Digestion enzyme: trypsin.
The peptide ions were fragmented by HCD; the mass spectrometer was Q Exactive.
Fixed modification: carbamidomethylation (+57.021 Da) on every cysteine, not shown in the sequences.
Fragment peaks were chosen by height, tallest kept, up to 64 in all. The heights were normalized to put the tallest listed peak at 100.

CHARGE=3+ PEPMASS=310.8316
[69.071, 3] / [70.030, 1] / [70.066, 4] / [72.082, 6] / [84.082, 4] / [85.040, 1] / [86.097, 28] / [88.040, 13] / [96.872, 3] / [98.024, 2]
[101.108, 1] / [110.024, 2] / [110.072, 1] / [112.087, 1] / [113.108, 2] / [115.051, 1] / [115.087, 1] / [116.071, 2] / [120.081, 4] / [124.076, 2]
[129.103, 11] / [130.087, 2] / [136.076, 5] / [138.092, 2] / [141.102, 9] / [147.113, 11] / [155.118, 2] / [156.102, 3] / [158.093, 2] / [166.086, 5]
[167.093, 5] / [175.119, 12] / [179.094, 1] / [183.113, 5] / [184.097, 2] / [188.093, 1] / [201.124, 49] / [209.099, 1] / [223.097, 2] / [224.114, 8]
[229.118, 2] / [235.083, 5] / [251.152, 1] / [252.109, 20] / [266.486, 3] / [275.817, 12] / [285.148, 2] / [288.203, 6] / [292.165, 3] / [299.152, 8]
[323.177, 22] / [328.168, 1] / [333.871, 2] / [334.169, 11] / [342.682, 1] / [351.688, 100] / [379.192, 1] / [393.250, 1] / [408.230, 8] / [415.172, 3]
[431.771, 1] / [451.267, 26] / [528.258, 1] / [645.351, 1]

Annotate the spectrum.
72.082 immonium V, 86.097 immonium L/I, 88.040 a1, 110.072 immonium H, 112.087 immonium R-17, 120.081 immonium F, 158.093 y1-17, 175.119 y1, 201.124 a2, 229.118 b2, 323.177 y5^2, 342.682 y6-18^2, 351.688 y6^2, 408.230 y7^2, 645.351 y5

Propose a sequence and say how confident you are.
DLGFSHVR (0.85)

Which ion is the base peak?
m/z 351.688 corresponds to y6^2, i.e. the last 6 residues (GFSHVR), charge 2+.